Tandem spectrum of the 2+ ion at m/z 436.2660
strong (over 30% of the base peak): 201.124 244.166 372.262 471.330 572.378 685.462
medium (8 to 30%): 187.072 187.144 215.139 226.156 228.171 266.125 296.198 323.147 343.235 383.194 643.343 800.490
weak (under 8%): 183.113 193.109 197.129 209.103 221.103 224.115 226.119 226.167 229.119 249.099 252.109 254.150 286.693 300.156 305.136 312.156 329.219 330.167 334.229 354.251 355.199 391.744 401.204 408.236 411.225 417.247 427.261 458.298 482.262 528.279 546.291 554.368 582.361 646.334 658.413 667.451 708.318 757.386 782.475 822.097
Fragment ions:
244.166,y2
372.262,y3
471.330,y4
572.378,y5
286.693,y5²⁺
685.462,y6
343.235,y6²⁺
800.490,y7
187.072,b2
300.156,b3
401.204,b4
226.156,y2-H2O
354.251,y3-H2O
554.368,y5-H2O
667.451,y6-H2O
334.229,y6-H2O²⁺
782.475,y7-H2O
391.744,y7-H2O²⁺
383.194,b4-H2O
482.262,b5-H2O
427.261,p-H2O²⁺
183.113,int(TV-H2O)
187.144,int(LT-CO)
197.129,int(LT-H2O)
201.124,int(TV)
215.139,int(LT)
228.171,int(VK)
229.119,int(DL)
312.156,int(DLT-H2O)
329.219,int(TVK)
330.167,int(DLT)
Best hit: ADLTVKPK, 0.99
Modified residues: none; Explained intensity: 81%; Backbone bonds with an ion: 6 of 7; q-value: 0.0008; Specificity: one end was not made by the enzyme; Order not fixed by the main ion series: P7-K8

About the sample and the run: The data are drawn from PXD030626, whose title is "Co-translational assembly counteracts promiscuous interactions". The sample comes from Saccharomyces cerevisiae. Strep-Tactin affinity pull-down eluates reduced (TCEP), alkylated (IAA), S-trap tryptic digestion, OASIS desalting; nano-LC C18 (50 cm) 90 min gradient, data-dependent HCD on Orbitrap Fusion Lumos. Recorded for this sample: material: affinity pull-down eluate. Protease for the digest: trypsin. The spectra were recorded on Orbitrap Fusion Lumos. Note that fragments of known charge are reported as if singly charged.